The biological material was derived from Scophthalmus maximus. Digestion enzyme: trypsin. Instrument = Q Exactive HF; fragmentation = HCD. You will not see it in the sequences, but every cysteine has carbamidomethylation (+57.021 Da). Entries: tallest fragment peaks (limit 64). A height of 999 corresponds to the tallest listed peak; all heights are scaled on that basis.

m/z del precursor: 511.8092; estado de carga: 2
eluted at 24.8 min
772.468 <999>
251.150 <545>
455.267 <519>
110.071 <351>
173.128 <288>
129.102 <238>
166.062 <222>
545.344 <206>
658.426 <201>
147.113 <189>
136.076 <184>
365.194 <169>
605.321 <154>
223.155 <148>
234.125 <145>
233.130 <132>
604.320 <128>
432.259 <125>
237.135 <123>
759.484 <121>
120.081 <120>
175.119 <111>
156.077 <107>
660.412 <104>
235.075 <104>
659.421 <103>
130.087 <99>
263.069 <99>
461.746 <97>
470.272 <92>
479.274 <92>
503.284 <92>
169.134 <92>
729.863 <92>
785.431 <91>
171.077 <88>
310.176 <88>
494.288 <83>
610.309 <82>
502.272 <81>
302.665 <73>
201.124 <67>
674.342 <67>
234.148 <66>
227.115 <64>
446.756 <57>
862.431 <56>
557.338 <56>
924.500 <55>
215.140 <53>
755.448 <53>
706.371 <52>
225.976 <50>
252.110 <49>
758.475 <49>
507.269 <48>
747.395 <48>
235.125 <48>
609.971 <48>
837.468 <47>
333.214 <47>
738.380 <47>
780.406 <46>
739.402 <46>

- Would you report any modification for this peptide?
  None to report.

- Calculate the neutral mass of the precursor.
  From (m/z − 1.00728) × 2 we get 1021.604 Da.

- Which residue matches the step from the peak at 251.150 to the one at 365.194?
  That is a gap of 114.044, so it matches asparagine (N) (residue mass 114.043).

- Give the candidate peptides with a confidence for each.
  LHNLLGLSR (99%)

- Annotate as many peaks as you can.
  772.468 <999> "y7"
251.150 <545> "b2"
455.267 <519> "y8(2+)"
110.071 <351> "Imm-H"
173.128 <288> "internal LS-28"
129.102 <238> "unassigned"
166.062 <222> "unassigned"
545.344 <206> "y5"
658.426 <201> "y6"
147.113 <189> "unassigned"
136.076 <184> "unassigned"
365.194 <169> "b3"
605.321 <154> "unassigned"
223.155 <148> "a2"
234.125 <145> "unassigned"
233.130 <132> "unassigned"
604.320 <128> "unassigned"
432.259 <125> "y4"
237.135 <123> "unassigned"
759.484 <121> "unassigned"
120.081 <120> "unassigned"
175.119 <111> "y1"
156.077 <107> "unassigned"
660.412 <104> "unassigned"
235.075 <104> "unassigned"
659.421 <103> "unassigned"
130.087 <99> "unassigned"
263.069 <99> "unassigned"
461.746 <97> "unassigned"
470.272 <92> "unassigned"
479.274 <92> "unassigned"
503.284 <92> "unassigned"
169.134 <92> "unassigned"
729.863 <92> "unassigned"
785.431 <91> "unassigned"
171.077 <88> "unassigned"
310.176 <88> "unassigned"
494.288 <83> "unassigned"
610.309 <82> "unassigned"
502.272 <81> "unassigned"
302.665 <73> "unassigned"
201.124 <67> "internal LS"
674.342 <67> "unassigned"
234.148 <66> "unassigned"
227.115 <64> "unassigned"
446.756 <57> "y8-17(2+)"
862.431 <56> "unassigned"
557.338 <56> "unassigned"
924.500 <55> "unassigned"
215.140 <53> "unassigned"
755.448 <53> "y7-17"
706.371 <52> "unassigned"
225.976 <50> "unassigned"
252.110 <49> "internal HN"
758.475 <49> "unassigned"
507.269 <48> "unassigned"
747.395 <48> "unassigned"
235.125 <48> "unassigned"
609.971 <48> "unassigned"
837.468 <47> "unassigned"
333.214 <47> "unassigned"
738.380 <47> "unassigned"
780.406 <46> "unassigned"
739.402 <46> "unassigned"

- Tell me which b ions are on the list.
  b2 and b3.